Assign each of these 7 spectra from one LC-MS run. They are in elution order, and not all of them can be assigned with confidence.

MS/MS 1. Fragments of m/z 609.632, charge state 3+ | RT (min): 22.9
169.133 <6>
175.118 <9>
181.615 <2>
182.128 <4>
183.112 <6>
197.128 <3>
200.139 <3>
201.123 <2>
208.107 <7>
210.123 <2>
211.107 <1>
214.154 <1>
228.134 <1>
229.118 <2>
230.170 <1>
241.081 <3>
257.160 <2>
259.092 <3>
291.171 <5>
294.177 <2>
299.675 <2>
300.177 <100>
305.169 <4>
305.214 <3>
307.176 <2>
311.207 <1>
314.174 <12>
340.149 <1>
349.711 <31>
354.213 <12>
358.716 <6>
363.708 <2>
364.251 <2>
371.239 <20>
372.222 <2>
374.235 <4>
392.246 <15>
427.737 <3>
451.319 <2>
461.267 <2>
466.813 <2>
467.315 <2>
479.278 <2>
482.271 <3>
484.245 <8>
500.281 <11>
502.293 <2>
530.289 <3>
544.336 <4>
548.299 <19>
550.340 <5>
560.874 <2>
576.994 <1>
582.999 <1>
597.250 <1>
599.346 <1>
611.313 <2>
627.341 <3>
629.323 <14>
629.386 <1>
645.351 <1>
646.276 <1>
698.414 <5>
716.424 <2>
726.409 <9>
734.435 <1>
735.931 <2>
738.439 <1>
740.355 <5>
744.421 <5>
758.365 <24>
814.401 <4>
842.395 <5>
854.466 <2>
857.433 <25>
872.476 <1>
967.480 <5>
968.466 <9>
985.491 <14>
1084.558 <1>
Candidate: (+304.21)-SSS(+79.97)PVQVEEEPVR
How sure: 98%
Other possibilities: none in contention
Molecular formula: C68[13C]7H125N18[15N]2O30P
Assignments:
m/z 857.433: y7
m/z 758.365: y6
m/z 371.239: y3
m/z 548.299: b3-H3PO4
m/z 392.246: b1
m/z 985.491: y8
m/z 629.323: y5
m/z 354.213: y3-NH3
m/z 500.281: y4
m/z 968.466: y8-NH3
m/z 175.118: y1
m/z 484.245: y8-H2O^2+
m/z 169.133: internal PV-CO
m/z 842.395: b5
m/z 967.480: y8-H2O
m/z 744.421: b5-H3PO4
m/z 740.355: y6-H2O
m/z 814.401: a5
m/z 241.081: internal EE-H2O
m/z 200.139: internal VQ-CO
m/z 482.271: y4-H2O
m/z 259.092: internal EE
m/z 305.214: intact tag
m/z 197.128: internal PV
m/z 611.313: y5-H2O
m/z 229.118: internal VE
m/z 364.251: a1
m/z 201.123: internal VE-CO
m/z 257.160: y2-NH3
m/z 479.278: b2
m/z 461.267: b2-H2O
m/z 228.134: internal VQ
m/z 211.107: internal VE-H2O
m/z 646.276: b3
m/z 645.351: b4-H3PO4
m/z 1084.558: y9
m/z 872.476: b6-H3PO4

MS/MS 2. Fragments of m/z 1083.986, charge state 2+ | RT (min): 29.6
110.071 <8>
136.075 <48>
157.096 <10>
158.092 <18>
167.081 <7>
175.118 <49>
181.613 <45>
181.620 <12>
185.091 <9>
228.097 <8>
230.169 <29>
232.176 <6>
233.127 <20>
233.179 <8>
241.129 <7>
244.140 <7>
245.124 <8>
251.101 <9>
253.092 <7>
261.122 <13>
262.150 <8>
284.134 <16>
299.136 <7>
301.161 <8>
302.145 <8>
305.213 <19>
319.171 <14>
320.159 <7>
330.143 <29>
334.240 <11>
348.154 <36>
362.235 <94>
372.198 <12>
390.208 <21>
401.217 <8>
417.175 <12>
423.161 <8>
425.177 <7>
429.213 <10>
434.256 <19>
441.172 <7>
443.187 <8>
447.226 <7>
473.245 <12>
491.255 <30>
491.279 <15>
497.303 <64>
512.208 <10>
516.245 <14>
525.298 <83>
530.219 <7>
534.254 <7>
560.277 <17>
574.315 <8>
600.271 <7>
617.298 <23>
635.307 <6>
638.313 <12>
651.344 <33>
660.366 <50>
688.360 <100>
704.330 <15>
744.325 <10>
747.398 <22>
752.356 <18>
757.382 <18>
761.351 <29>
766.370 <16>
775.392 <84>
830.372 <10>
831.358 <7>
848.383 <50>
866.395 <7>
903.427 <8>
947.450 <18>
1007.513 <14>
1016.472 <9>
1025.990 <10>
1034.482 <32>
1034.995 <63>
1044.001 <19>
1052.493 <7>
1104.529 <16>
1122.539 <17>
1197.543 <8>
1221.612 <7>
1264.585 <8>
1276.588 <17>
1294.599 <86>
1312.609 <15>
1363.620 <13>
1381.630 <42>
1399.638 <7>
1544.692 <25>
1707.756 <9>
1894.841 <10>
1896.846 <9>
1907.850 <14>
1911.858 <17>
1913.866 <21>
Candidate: (+304.21)-GYYSPYSVSGSGS(+79.97)TAGSR
How sure: 75%
Other possibilities: (+304.21)-GYYSPYSVSGSGST(+79.97)AGSR (10%); (+304.21)-GYYSPYSVSGS(+79.97)GSTAGSR (10%)
Assignments under the best match:
m/z 688.360: b3
m/z 362.235: b1
m/z 1294.599: y14-H3PO4
m/z 775.392: b4
m/z 525.298: b2
m/z 497.303: a2
m/z 1034.995: p-H3PO4^2+
m/z 848.383: y10-H3PO4
m/z 660.366: a3
m/z 175.118: y1
m/z 136.075: immonium Y
m/z 1381.630: y15-H3PO4
m/z 348.154: internal YSP
m/z 1034.482: y12-H3PO4
m/z 491.255: y5
m/z 761.351: y9-H3PO4
m/z 330.143: internal YSP-H2O
m/z 1544.692: y16-H3PO4
m/z 617.298: y7-H3PO4
m/z 747.398: a4
m/z 390.208: y4
m/z 233.127: internal PY-CO
m/z 305.213: intact tag
m/z 757.382: b4-H2O
m/z 947.450: y11-H3PO4
m/z 158.092: y1-NH3
m/z 1122.539: b7
m/z 560.277: y6-H3PO4
m/z 1104.529: b7-H2O
m/z 704.330: y8-H3PO4
m/z 319.171: y3
m/z 261.122: internal PY
m/z 473.245: y5-H2O
m/z 372.198: y4-H2O
m/z 334.240: a1
m/z 157.096: internal SP-CO
m/z 185.091: internal SP
m/z 1707.756: y17-H3PO4
m/z 251.101: internal YS
m/z 302.145: y3-NH3
m/z 301.161: y3-H2O
m/z 1197.543: y13-H3PO4
m/z 262.150: y2
m/z 245.124: y2-NH3
m/z 447.226: internal PYSV
m/z 167.081: internal SP-H2O
m/z 1221.612: b8
m/z 244.140: y2-H2O
m/z 534.254: internal PYSVS

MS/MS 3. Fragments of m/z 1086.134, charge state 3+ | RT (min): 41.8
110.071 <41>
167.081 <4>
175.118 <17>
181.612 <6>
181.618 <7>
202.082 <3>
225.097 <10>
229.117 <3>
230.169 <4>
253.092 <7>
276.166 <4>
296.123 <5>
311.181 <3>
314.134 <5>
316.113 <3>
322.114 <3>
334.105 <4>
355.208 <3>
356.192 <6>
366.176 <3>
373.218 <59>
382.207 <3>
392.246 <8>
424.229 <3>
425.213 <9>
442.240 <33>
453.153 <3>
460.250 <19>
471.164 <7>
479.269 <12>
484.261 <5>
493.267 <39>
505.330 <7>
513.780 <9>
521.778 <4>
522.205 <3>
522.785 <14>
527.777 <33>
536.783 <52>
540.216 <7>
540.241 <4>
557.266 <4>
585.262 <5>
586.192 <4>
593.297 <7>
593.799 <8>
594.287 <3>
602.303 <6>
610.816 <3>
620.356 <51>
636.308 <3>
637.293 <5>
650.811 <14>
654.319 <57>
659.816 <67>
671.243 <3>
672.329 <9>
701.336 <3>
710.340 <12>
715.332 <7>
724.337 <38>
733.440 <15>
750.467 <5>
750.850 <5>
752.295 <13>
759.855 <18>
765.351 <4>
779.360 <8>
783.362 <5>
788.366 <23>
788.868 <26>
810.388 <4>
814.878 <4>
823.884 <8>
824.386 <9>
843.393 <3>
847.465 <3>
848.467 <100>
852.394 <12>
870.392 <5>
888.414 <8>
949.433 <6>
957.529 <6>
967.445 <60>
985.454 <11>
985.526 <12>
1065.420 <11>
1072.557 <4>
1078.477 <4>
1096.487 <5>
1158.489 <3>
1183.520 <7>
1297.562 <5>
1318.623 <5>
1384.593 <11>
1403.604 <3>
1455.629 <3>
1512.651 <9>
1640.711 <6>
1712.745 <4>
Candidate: (+304.21)-SLDLDHSMDEAGAGASNSEPSEPDS(+79.97)PTR
How sure: 99%
Other possibilities: none in contention
Molecular formula: C122[13C]7H204N35[15N]2O57PS
Assignments:
m/z 848.467: b5
m/z 659.816: b9^2+
m/z 967.445: y9-H3PO4
m/z 373.218: y3
m/z 654.319: y6-H3PO4
m/z 536.783: b7^2+
m/z 620.356: b3
m/z 110.071: immonium H
m/z 493.267: b6^2+
m/z 724.337: b10^2+
m/z 527.777: b7-H2O^2+
m/z 442.240: y4-H3PO4
m/z 788.868: b12^2+ isotope
m/z 788.366: b12^2+
m/z 759.855: b11^2+
m/z 175.118: y1
m/z 733.440: b4
m/z 650.811: b9-H2O^2+
m/z 752.295: y6
m/z 852.394: b14^2+
m/z 985.526: b6
m/z 1065.420: y9
m/z 1384.593: y13-H3PO4
m/z 225.097: internal HS
m/z 1512.651: y15-H3PO4
m/z 824.386: b13^2+ isotope
m/z 392.246: b1
m/z 779.360: b12-H2O^2+
m/z 593.799: b8-H2O^2+ isotope
m/z 823.884: b13^2+
m/z 471.164: internal DHSM
m/z 715.332: b10-H2O^2+
m/z 1183.520: y11-H3PO4
m/z 505.330: b2
m/z 540.216: y4
m/z 593.297: b8-H2O^2+
m/z 253.092: internal DH
m/z 356.192: y3-NH3
m/z 957.529: a6
m/z 1640.711: y17-H3PO4
m/z 602.303: b8^2+
m/z 1318.623: b9
m/z 783.362: y7-H3PO4
m/z 484.261: b6-H2O^2+
m/z 750.850: b11-H2O^2+
m/z 870.392: y8-H3PO4
m/z 1096.487: b19^2+
m/z 296.123: internal SEP-H2O
m/z 1297.562: y12-H3PO4
m/z 314.134: internal SEP
m/z 1072.557: b7
m/z 276.166: y2
m/z 814.878: b13-H2O^2+
m/z 334.105: internal SMD
m/z 557.266: y5-H3PO4
m/z 355.208: y3-H2O
m/z 366.176: internal LDH
m/z 522.205: y4-H2O
m/z 1455.629: y14-H3PO4
m/z 316.113: internal DEA
m/z 202.082: internal SN
m/z 229.117: internal LD
m/z 843.393: b14-H2O^2+

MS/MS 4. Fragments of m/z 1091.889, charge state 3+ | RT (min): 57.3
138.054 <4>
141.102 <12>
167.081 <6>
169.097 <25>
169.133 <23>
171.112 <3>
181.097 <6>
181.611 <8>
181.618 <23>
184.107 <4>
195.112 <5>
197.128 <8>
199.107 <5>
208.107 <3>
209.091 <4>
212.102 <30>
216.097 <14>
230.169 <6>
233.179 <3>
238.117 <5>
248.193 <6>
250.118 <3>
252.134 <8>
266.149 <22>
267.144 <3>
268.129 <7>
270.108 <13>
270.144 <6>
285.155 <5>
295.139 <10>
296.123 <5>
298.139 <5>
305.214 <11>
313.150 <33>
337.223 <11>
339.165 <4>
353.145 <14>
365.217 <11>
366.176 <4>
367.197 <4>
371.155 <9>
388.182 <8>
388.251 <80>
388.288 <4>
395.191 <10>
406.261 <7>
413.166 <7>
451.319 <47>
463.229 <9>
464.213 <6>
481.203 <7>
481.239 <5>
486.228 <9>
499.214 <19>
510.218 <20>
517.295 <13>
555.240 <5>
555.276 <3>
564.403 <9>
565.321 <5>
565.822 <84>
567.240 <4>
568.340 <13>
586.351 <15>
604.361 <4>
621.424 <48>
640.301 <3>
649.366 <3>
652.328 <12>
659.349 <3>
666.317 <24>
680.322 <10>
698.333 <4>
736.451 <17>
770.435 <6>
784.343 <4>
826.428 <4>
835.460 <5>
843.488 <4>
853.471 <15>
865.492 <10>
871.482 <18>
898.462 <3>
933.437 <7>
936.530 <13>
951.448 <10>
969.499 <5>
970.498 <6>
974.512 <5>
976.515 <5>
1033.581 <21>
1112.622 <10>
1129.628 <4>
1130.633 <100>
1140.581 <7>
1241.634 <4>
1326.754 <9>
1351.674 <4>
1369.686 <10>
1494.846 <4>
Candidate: (+304.21)-T(+79.97)PTPSTPGDTQPNTPAPVPPAEDGIK(+304.21)
How sure: 65%
Other possibilities: (+304.21)-TPTPS(+79.97)TPGDTQPNTPAPVPPAEDGIK(+304.21) (15%); (+304.21)-TPTPST(+79.97)PGDTQPNTPAPVPPAEDGIK(+304.21) (15%)
Assignments under the best match:
m/z 1130.633: y8
m/z 565.822: y8^2+
m/z 621.424: y3
m/z 451.319: y1
m/z 313.150: internal PNT
m/z 212.102: internal PN
m/z 169.097: internal PA
m/z 666.317: b3-H2O
m/z 169.133: internal PV-CO
m/z 266.149: internal PAP
m/z 1033.581: y7
m/z 510.218: internal PPAED
m/z 499.214: internal PGDTQ
m/z 871.482: b6-H3PO4
m/z 736.451: y4
m/z 586.351: b3-H3PO4
m/z 216.097: internal NT
m/z 517.295: y7^2+
m/z 270.108: internal PGD
m/z 936.530: y6
m/z 141.102: internal PA-CO
m/z 305.214: intact tag
m/z 365.217: internal PAPV
m/z 295.139: internal PNT-H2O
m/z 951.448: b6-H2O
m/z 395.191: internal PPAE
m/z 1112.622: y8-H2O
m/z 865.492: y5
m/z 1369.686: b11-H3PO4
m/z 564.403: y2
m/z 1326.754: y10
m/z 371.155: internal TPGD
m/z 486.228: b1
m/z 252.134: internal TPA-H2O
m/z 197.128: internal PV
m/z 413.166: internal PAED
m/z 1140.581: b9-H3PO4
m/z 770.435: b5-H3PO4
m/z 270.144: internal TPA
m/z 181.097: internal PT-H2O
m/z 195.112: internal PP
m/z 481.239: internal PNTPA
m/z 298.139: internal PAE
m/z 555.240: internal PSTPGD
m/z 199.107: internal PT
m/z 367.197: internal TPAP
m/z 184.107: internal PN-CO
m/z 1494.846: y12
m/z 567.240: internal PPAEDG
m/z 1241.634: b10-H3PO4
m/z 171.112: internal GI

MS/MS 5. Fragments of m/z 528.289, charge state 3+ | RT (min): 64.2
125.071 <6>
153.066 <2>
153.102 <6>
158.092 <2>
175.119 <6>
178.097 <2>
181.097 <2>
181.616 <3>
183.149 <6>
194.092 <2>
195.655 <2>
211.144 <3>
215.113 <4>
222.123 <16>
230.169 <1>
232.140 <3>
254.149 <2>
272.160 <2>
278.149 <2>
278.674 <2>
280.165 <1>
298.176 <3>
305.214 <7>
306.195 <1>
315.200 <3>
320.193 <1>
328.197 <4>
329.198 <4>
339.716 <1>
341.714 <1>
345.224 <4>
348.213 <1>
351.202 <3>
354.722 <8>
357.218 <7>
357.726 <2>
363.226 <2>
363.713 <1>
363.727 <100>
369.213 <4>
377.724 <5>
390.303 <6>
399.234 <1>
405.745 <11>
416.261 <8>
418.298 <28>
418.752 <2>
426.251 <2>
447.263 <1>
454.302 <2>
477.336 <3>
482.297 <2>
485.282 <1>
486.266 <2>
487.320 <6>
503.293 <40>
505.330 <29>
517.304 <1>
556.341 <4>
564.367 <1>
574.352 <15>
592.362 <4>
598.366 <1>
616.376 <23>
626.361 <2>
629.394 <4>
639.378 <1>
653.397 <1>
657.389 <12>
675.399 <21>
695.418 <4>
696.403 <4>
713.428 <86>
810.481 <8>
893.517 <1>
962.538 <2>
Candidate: (+304.21)-LSST(+79.97)PPLSALGR
How sure: 99%
Other possibilities: none in contention
Molecular formula: C60[13C]7H117N16[15N]2O23P
Assignments:
m/z 713.428: y7
m/z 503.293: y5
m/z 505.330: b2
m/z 418.298: b1
m/z 616.376: y6
m/z 675.399: b4-H3PO4
m/z 574.352: b3-H2O
m/z 405.745: y8^2+
m/z 810.481: y8
m/z 416.261: y4
m/z 357.218: y7^2+
m/z 305.214: intact tag
m/z 175.119: y1
m/z 390.303: a1
m/z 183.149: internal PL-CO
m/z 487.320: b2-H2O
m/z 695.418: y7-H2O
m/z 215.113: y2-NH3
m/z 696.403: y7-NH3
m/z 328.197: y3-NH3
m/z 345.224: y3
m/z 369.213: internal PLSA
m/z 592.362: b3
m/z 211.144: internal PL
m/z 298.176: internal PLS
m/z 232.140: y2
m/z 477.336: a2
m/z 158.092: y1-NH3
m/z 482.297: internal PLSAL
m/z 254.149: internal LSA-H2O
m/z 272.160: internal LSA
m/z 486.266: y5-NH3
m/z 893.517: y9-H3PO4
m/z 447.263: y9-H3PO4^2+
m/z 598.366: y6-H2O
m/z 280.165: internal PLS-H2O
m/z 485.282: y5-H2O
m/z 564.367: a3
m/z 348.213: y7-H2O^2+
m/z 399.234: y4-NH3

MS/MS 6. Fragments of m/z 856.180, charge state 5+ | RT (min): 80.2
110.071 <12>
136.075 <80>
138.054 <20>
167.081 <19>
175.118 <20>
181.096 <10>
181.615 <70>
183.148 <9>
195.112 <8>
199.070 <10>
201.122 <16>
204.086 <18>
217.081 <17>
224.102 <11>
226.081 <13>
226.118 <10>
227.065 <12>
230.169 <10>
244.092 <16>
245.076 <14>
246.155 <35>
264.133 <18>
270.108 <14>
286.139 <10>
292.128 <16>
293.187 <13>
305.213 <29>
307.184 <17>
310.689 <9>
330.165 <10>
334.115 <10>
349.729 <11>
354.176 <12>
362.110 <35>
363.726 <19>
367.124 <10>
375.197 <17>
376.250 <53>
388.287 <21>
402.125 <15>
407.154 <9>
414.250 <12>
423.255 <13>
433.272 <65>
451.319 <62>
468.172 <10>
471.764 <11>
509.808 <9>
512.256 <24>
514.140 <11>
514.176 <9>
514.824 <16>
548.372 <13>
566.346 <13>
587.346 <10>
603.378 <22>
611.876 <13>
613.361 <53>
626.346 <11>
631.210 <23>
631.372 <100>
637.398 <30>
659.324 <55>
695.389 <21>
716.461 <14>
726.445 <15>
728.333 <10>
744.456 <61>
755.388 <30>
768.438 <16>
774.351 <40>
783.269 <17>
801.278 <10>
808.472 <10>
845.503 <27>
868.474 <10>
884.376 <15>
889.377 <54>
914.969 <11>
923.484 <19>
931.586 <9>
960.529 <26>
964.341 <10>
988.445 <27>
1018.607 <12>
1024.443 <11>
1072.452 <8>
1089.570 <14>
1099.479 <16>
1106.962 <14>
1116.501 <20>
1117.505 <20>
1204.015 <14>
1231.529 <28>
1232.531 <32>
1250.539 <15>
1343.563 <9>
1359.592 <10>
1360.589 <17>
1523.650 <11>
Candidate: (+304.21)-AGPTLTDENGDDLGLPPS(+79.97)PGDTSYYQDQVDDFHEAR
How sure: 60%
Other possibilities: (+304.21)-AGPTLTDENGDDLGLPPSPGDTS(+79.97)YYQDQVDDFHEAR (15%); (+304.21)-AGPTLTDENGDDLGLPPSPGDT(+79.97)SYYQDQVDDFHEAR (10%); (+304.21)-AGPTLTDENGDDLGLPPSPGDTSY(+79.97)YQDQVDDFHEAR (5%)
Assignments under the best match:
m/z 631.372: b4
m/z 136.075: immonium Y
m/z 433.272: b2
m/z 744.456: b5
m/z 659.324: y5
m/z 889.377: y7
m/z 613.361: b4-H2O
m/z 376.250: b1
m/z 774.351: y6
m/z 362.110: internal PPS(+79.97)
m/z 246.155: y2
m/z 1232.531: y10 isotope
m/z 305.213: intact tag
m/z 1231.529: y10
m/z 845.503: b6
m/z 988.445: y8
m/z 960.529: b7
m/z 512.256: y4
m/z 631.210: internal PPS(+79.97)PGD
m/z 603.378: a4
m/z 1117.505: y9 isotope
m/z 175.118: y1
m/z 1116.501: y9
m/z 264.133: internal YQ-CO
m/z 217.081: internal TD
m/z 375.197: y3
m/z 1099.479: y9-NH3
m/z 292.128: internal YQ
m/z 244.092: internal EN
m/z 402.125: internal NGDD
m/z 726.445: b5-H2O
m/z 245.076: internal DE
m/z 716.461: a5
m/z 1089.570: b8
m/z 270.108: internal PGD
m/z 226.081: internal EN-H2O
m/z 110.071: immonium H
m/z 227.065: internal DE-H2O
m/z 199.070: internal TD-H2O
m/z 286.139: internal DLG
m/z 330.165: y5^2+
m/z 1359.592: y11
m/z 407.154: internal YQD
m/z 195.112: internal PP

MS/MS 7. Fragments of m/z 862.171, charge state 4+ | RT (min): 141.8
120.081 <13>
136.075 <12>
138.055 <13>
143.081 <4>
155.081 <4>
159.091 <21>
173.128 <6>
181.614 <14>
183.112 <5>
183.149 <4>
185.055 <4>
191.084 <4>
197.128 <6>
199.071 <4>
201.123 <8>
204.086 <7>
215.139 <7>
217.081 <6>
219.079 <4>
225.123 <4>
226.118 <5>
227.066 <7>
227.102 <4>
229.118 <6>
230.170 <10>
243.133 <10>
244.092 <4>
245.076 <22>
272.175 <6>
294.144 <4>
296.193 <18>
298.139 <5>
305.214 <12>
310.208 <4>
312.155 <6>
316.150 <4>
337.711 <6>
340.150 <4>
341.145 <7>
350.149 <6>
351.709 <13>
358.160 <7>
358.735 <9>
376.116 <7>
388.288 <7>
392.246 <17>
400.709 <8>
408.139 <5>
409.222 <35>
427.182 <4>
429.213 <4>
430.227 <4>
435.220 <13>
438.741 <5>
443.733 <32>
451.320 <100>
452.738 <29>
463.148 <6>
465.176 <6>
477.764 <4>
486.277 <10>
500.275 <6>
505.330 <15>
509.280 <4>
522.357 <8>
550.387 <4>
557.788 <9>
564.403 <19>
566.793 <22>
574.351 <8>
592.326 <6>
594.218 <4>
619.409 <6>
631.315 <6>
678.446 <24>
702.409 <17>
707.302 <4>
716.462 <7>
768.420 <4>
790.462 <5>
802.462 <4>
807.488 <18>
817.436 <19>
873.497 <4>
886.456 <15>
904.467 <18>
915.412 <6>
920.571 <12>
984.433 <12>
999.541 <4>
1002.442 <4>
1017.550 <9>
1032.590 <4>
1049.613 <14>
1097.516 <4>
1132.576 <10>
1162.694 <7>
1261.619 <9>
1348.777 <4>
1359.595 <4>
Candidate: (+304.21)-SIS(+79.97)QDSLDELSMEDYWIELENIK(+304.21)
How sure: 99%
Other possibilities: none in contention
Molecular formula: C136[13C]14H236N29[15N]4O54PS
Assignments:
m/z 451.320: y1
m/z 678.446: y3
m/z 159.091: immonium W
m/z 817.436: b5-H3PO4
m/z 564.403: y2
m/z 807.488: y4
m/z 904.467: b6-H3PO4
m/z 392.246: b1
m/z 702.409: b4-H3PO4
m/z 505.330: b2
m/z 1049.613: y6
m/z 136.075: immonium Y
m/z 984.433: b6-H2O
m/z 920.571: y5
m/z 305.214: intact tag
m/z 1132.576: b8-H3PO4
m/z 1017.550: b7-H3PO4
m/z 1261.619: b9-H3PO4
m/z 574.351: b3-H3PO4
m/z 1162.694: y7
m/z 358.160: internal LDE
m/z 376.116: internal MED
m/z 465.176: internal DYW
m/z 463.148: internal SMED
m/z 915.412: b5
m/z 408.139: internal EDY
m/z 790.462: y4-NH3
m/z 298.139: internal DSL-H2O
m/z 316.150: internal DSL
m/z 1032.590: y6-NH3
m/z 594.218: internal EDYW
m/z 429.213: internal WIE
m/z 1002.442: b6
m/z 340.150: internal LDE-H2O
m/z 1097.516: b7-H2O
m/z 1359.595: b9
m/z 1348.777: y8

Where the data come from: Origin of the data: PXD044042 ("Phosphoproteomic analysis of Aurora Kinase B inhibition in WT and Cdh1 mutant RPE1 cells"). The sample material stems from Homo sapiens. Experimental condition: strain: RPE1; material: cells; tmt mix: wild type and Cdh1 mutant, barasertib and untreated. The proteins were cleaved with trypsin. Run on Orbitrap Eclipse, fragmented with HCD.